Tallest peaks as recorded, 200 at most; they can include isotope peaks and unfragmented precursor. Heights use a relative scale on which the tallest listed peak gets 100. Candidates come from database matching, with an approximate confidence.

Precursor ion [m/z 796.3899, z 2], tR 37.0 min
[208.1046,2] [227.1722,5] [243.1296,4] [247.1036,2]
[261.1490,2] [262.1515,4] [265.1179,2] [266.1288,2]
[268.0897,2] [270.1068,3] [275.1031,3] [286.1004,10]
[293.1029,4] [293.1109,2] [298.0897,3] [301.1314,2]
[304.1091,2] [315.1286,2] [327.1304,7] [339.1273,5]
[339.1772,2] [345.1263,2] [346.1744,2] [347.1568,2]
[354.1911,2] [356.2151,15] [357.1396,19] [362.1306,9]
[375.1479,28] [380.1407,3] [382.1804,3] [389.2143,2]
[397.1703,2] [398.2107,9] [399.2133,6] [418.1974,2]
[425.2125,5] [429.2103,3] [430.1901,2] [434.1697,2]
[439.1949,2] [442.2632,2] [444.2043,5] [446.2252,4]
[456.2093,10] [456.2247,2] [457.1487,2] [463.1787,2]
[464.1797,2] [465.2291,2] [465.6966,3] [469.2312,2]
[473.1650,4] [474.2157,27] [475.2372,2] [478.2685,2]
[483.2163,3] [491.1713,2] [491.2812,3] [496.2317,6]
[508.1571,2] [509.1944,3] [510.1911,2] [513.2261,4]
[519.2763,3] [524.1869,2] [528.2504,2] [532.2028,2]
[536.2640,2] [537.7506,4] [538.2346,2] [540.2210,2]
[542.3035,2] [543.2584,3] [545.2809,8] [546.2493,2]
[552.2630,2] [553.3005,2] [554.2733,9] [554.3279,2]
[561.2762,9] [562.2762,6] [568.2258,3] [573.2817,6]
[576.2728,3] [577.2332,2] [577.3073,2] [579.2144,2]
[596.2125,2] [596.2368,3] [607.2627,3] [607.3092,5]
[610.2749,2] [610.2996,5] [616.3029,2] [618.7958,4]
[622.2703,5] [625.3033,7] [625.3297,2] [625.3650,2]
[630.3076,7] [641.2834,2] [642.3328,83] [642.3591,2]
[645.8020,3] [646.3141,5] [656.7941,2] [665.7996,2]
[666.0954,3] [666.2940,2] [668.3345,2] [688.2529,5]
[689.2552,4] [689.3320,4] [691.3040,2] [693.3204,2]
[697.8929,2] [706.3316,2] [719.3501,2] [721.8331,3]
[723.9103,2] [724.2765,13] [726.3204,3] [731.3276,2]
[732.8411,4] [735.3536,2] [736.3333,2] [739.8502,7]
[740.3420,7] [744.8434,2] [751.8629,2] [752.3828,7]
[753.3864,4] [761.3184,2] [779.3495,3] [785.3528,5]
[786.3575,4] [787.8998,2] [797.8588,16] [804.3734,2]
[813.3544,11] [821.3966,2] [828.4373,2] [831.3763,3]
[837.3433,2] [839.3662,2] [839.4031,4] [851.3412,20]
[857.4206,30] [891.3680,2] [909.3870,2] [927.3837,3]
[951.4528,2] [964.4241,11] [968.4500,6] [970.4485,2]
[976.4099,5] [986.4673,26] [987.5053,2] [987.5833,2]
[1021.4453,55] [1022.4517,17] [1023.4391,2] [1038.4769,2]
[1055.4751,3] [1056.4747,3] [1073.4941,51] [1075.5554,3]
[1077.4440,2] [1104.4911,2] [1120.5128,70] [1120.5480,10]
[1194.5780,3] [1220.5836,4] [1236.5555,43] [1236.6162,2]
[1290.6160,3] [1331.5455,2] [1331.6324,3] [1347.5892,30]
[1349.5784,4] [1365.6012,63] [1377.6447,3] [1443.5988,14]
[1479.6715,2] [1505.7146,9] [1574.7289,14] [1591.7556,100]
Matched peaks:
mz,ion
398.2107,y3 +HNK
545.2809,y4 +F
642.3328,y5 +P
857.4206,y7 +SQ
429.2103,y7(2+)
986.4673,y8 +E
1073.4941,y9 +S
1236.5555,y10 +Y
618.7958,y10(2+)
1365.6012,y11 +E
739.8502,y12(2+) +L
227.1722,b2 +LL
356.2151,b3 +E
519.2763,b4 +Y
735.3536,b6 +SE
1194.5780,b10
1331.6324,b11 +H
528.2504,y4-17
625.3033,y5-17
839.4031,y7-18
968.4500,y8-18
1055.4751,y9-18
1056.4747,y9-17
610.2749,y10-17(2+)
1347.5892,y11-18
731.3276,y12-17(2+)
804.3734,b7-18
491.2812,a4
362.1306,int. EYS-18
380.1407,int. EYS
399.2133,y3 13C
Hits:
1. LLEYSESQPFHNK (0.99)
Molecular formula: C72H106N18O23
Share of listed intensity explained: 34%
Bonds covered: 10 of 12
Residues whose order the peaks leave open: S7-Q8, N12-K13

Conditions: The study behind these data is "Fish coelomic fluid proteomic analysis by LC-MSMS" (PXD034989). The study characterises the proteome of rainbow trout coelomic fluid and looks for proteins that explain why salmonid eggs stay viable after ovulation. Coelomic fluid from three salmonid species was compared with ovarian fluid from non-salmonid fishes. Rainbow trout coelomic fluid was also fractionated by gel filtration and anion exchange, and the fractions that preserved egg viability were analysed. The digestion used trypsin. MS/MS acquired on timsTOF Pro.